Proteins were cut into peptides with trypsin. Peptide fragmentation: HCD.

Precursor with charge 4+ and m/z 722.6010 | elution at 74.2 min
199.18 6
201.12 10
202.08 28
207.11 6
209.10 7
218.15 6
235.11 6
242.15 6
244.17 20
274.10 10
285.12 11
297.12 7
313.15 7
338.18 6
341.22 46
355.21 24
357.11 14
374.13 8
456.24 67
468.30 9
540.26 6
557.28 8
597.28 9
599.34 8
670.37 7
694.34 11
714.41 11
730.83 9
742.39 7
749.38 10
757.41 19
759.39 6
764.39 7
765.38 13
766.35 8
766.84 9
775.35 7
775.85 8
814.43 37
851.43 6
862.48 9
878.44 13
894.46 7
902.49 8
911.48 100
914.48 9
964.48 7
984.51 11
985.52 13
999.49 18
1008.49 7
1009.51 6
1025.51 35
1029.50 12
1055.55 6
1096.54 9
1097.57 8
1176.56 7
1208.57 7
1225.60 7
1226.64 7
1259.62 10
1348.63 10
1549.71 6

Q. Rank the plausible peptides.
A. SNGDFDTALTHFTAAIEANPGSAMLHAK
Probability: 0.99

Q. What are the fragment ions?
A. 218.15 y2, 355.21 y3, 468.30 y4, 599.34 y5, 670.37 y6, 757.41 y7, 814.43 y8, 911.48 y9, 456.24 y9++, 1025.51 y10, 1096.54 y11, 1225.60 y12, 202.08 b2, 374.13 b4, 1549.71 b15, 775.35 b15++, 201.12 y2-NH3, 338.18 y3-NH3, 894.46 y9-NH3, 1008.49 y10-NH3, 540.26 y11-NH3++, 1208.57 y12-NH3, 357.11 b4-NH3, 730.83 b14-H2O++, 766.35 b15-H2O++, 766.84 b15-NH3++, 209.10 HA internal, 313.15 PGSA internal, 557.28 PGSAML internal, 775.85 b15++ isotope

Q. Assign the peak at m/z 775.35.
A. m/z: 775.35 | Ion: b15++ | Description: the first 15 residues (SNGDFDTALTHFTAA), charge 2+

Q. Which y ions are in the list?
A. y2, y3, y4, y5, y6, y7, y8, y9, y10, y11 and y12.

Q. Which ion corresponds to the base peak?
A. m/z 911.48 represents y9, namely the last 9 residues (PGSAMLHAK), charge 1+.

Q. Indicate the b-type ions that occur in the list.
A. b2, b4 and b15.